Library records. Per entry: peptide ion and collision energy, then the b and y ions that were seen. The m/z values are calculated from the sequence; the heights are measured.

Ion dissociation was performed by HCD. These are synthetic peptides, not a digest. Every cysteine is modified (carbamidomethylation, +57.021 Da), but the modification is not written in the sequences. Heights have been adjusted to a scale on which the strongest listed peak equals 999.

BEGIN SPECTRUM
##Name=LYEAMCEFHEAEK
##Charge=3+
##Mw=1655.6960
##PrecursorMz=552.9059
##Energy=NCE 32
147.113,479 <y1>
276.155,228 <y2>
277.155,572 <b2>
307.151,19 <y5++>
347.193,392 <y3>
406.197,72 <b3>
476.235,441 <y4>
477.234,105 <b4>
525.221,656 <y8++>
590.742,699 <y9++>
591.241,393 <b9++>
613.294,719 <y5>
626.260,594 <y10++>
690.782,479 <y11++>
691.281,415 <b11++>
760.362,675 <y6>
772.313,247 <y12++>
889.405,606 <y7>
1049.436,999 <y8>
1180.476,369 <y9>
1181.475,265 <b9>
1251.513,270 <y10>
END SPECTRUM

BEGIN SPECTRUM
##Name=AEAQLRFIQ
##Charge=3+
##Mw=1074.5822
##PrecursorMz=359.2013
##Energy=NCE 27
147.076,999 <y1>
260.160,121 <y2>
408.722,589 <b7++>
465.264,40 <b8++>
816.436,490 <b7>
END SPECTRUM

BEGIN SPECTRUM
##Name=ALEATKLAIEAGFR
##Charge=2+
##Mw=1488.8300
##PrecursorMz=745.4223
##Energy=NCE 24
175.119,85 <y1>
185.128,279 <b2>
314.171,264 <b3>
322.187,29 <y2>
379.209,105 <y3>
385.208,224 <b4>
450.246,346 <y4>
486.256,354 <b5>
502.798,80 <y9++>
553.322,156 <y10++>
579.289,293 <y5>
588.840,416 <y11++>
614.351,215 <b6>
653.362,585 <y12++>
692.373,446 <y6>
709.904,132 <y13++>
727.435,477 <b7>
763.410,952 <y7>
798.472,252 <b8>
876.494,999 <y8>
911.556,130 <b9>
1004.589,374 <y9>
1040.599,122 <b10>
1105.636,332 <y10>
1111.636,48 <b11>
1176.674,143 <y11>
1305.716,93 <y12>
1315.726,33 <b13>
END SPECTRUM

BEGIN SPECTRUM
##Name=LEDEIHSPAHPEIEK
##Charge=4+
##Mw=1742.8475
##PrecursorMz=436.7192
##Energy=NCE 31
147.113,290 <y1>
243.134,147 <b2>
276.155,84 <y2>
308.171,525 <y5++>
358.161,38 <b3>
369.177,24 <b6++>
376.701,69 <y6++>
382.196,92 <y10+++>
389.239,121 <y3>
412.219,19 <y7++>
419.891,67 <y11+++>
460.745,93 <y8++>
462.905,25 <y12+++>
490.240,32 <b13+++>
501.248,353 <y13+++>
504.261,244 <y9++>
518.282,101 <y4>
544.262,205 <y14+++>
572.791,217 <y10++>
615.335,999 <y5>
629.333,52 <y11++>
678.315,70 <b12++>
693.854,48 <y12++>
751.368,45 <y13++>
752.394,61 <y6>
920.484,96 <y8>
992.468,32 <b9>
1007.516,52 <y9>
END SPECTRUM

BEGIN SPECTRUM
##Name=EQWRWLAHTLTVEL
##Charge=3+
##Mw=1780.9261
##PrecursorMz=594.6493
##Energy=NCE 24
132.102,445 <y1>
261.145,78 <y2>
554.278,17 <b8++>
604.802,55 <b9++>
661.344,69 <b10++>
711.867,234 <b11++>
761.402,238 <b12++>
825.923,999 <b13++>
END SPECTRUM

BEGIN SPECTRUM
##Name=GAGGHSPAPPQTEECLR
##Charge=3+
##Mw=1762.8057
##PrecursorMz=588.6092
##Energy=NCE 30
129.066,47 <b2>
175.119,559 <y1>
186.087,14 <b3>
282.630,45 <b7++>
318.148,46 <b8++>
366.675,570 <b9++>
380.168,59 <b5>
415.201,202 <b10++>
448.234,61 <y3>
467.200,114 <b6>
479.230,109 <b11++>
516.743,123 <y8++>
529.754,48 <b12++>
564.253,69 <b7>
565.269,694 <y9++>
577.276,199 <y4>
635.290,999 <b8>
706.319,209 <y5>
732.342,77 <b9>
807.367,517 <y6>
935.425,136 <y7>
957.454,46 <b11>
1032.478,370 <y8>
END SPECTRUM

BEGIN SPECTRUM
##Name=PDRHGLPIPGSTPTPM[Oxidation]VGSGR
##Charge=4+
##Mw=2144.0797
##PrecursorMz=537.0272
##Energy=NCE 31
175.119,97 <y1>
226.122,33 <b6+++>
232.140,22 <y2>
282.138,53 <b5++>
319.172,45 <y3>
338.680,274 <b6++>
360.179,853 <y7++>
369.188,33 <b3>
376.194,368 <y4>
387.206,999 <b7++>
443.748,494 <b8++>
459.229,87 <y9++>
475.262,412 <y5>
476.253,93 <b14+++>
492.275,36 <b9++>
506.247,27 <b4>
509.753,45 <y10++>
520.785,85 <b10++>
553.269,127 <y11++>
563.268,46 <b5>
564.301,92 <b11++>
614.825,212 <b12++>
622.298,353 <y6>
630.306,96 <y13++>
663.352,42 <b13++>
676.353,519 <b6>
683.350,96 <y20+++>
713.875,155 <b14++>
719.350,375 <y7>
886.489,377 <b8>
917.451,92 <y9>
END SPECTRUM

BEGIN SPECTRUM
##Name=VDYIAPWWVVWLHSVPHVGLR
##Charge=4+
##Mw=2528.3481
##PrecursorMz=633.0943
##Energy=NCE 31
175.119,69 <y1>
215.103,458 <b2>
288.203,6 <y2>
291.180,28 <y5++>
334.526,24 <y9+++>
339.706,174 <y6++>
345.224,125 <y3>
372.221,6 <y10+++>
378.166,553 <b3>
389.240,15 <y7++>
432.756,9 <y8++>
434.247,6 <y11+++>
444.293,87 <y4>
467.270,15 <y12+++>
491.250,67 <b4>
500.293,5 <y13+++>
501.286,338 <y9++>
557.828,138 <y10++>
562.287,59 <b5>
581.352,48 <y5>
624.346,79 <y15+++>
650.867,280 <y11++>
656.697,549 <y16+++>
659.340,9 <b6>
678.405,999 <y6>
680.376,217 <y17+++>
700.401,409 <y12++>
749.936,417 <y13++>
777.473,175 <y7>
842.975,674 <y14++>
845.419,8 <b7>
864.505,421 <y8>
926.483,9 <b15++>
936.015,251 <y15++>
984.541,257 <y16++>
1001.564,352 <y9>
1020.060,117 <y17++>
1031.499,9 <b8>
1076.602,19 <y18++>
1114.648,123 <y10>
1300.727,89 <y11>
1399.796,41 <y12>
1498.864,17 <y13>
END SPECTRUM

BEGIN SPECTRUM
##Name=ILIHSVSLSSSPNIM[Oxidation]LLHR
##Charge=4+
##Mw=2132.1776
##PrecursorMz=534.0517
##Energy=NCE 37
175.119,450 <y1>
227.175,201 <b2>
269.677,16 <y4++>
282.679,32 <b5++>
312.178,492 <y2>
337.192,102 <y8+++>
343.194,40 <y5++>
375.729,18 <b7++>
399.736,68 <y6++>
425.262,348 <y3>
456.758,108 <y7++>
477.318,164 <b4>
505.284,999 <y8++>
538.346,458 <y4>
548.800,231 <y9++>
564.350,196 <b5>
592.316,62 <y10++>
598.649,18 <y16+++>
635.832,99 <y11++>
663.419,106 <b6>
668.367,26 <b13++>
685.381,480 <y5>
750.451,354 <b7>
798.465,282 <y6>
897.470,20 <y16++>
912.508,189 <y7>
950.567,29 <b9>
1009.561,295 <y8>
1010.554,164 <y18++>
1096.593,46 <y9>
1183.625,34 <y10>
1270.657,43 <y11>
END SPECTRUM

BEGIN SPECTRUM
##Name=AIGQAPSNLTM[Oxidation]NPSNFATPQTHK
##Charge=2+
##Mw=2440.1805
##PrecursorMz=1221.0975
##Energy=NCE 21
185.128,36 <b2>
284.172,82 <y2>
370.208,39 <b4>
385.219,72 <y3>
441.246,228 <b5>
610.331,960 <y5>
625.330,45 <b7>
711.378,237 <y6>
739.373,51 <b8>
782.416,148 <y7>
852.457,132 <b9>
929.484,120 <y8>
953.505,58 <b10>
1000.978,999 <y18++>
1036.497,254 <y19++>
1043.527,44 <y9>
1100.526,177 <y20++>
1100.541,177 <b11>
1129.037,428 <y21++>
1148.045,180 <b22++>
1185.579,32 <y22++>
1214.583,355 <b12>
1227.612,419 <y11>
1341.655,184 <y12>
1488.690,60 <y13>
1512.711,60 <b15>
1589.738,114 <y14>
1702.822,35 <y15>
1730.817,102 <b17>
1816.865,48 <y16>
1831.864,170 <b18>
END SPECTRUM

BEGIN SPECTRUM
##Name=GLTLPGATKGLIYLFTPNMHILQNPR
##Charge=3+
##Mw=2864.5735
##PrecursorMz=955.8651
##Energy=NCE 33
171.113,246 <b2>
175.119,172 <y1>
272.160,999 <b3>
386.215,107 <y3>
514.273,155 <y4>
610.322,564 <y10++>
627.357,335 <y5>
660.846,132 <y11++>
740.441,288 <y6>
872.454,93 <y14++>
877.500,208 <y7>
1008.541,149 <y8>
1009.604,74 <b11>
1219.636,783 <y10>
1241.175,132 <y22++>
1320.684,192 <y11>
1467.753,161 <y12>
END SPECTRUM